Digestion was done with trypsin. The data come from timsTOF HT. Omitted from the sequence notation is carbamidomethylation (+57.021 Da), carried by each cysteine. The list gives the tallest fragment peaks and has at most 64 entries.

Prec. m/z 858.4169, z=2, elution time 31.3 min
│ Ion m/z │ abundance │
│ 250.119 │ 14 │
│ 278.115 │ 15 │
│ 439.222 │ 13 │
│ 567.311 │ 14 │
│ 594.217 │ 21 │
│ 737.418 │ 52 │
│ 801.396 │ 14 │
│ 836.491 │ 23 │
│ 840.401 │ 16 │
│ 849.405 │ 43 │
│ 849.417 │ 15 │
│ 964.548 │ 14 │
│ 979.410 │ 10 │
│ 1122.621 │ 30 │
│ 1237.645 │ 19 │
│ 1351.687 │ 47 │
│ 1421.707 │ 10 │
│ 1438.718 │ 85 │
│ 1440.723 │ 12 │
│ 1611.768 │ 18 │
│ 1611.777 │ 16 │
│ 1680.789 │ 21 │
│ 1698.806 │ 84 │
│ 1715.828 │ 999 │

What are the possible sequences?
NYSNDGTQVGLKEYK
Match probability: 0.99
Also possible: none close

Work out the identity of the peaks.
439.222 is y3 +EYK | 567.311 is y4 +K | 737.418 is y6 +GL | 836.491 is y7 +V | 964.548 is y8 +Q | 1122.621 is y10 +GT | 1237.645 is y11 +D | 1351.687 is y12 +N | 1438.718 is y13 +S | 801.396 is y14²⁺ +Y | 278.115 is b2 +NY | 594.217 is b5 +SND | 979.410 is b9 | 1421.707 is y13-NH3 | 250.119 is a2 | 849.405 is parent-H2O²⁺ | 1715.828 is parent

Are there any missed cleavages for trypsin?
Missed sites: 1, after K12.

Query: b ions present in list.
b2, b5 and b9.

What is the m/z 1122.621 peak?
m/z 1122.621 is identified as y10, representing the last 10 residues (GTQVGLKEYK), charge 1+.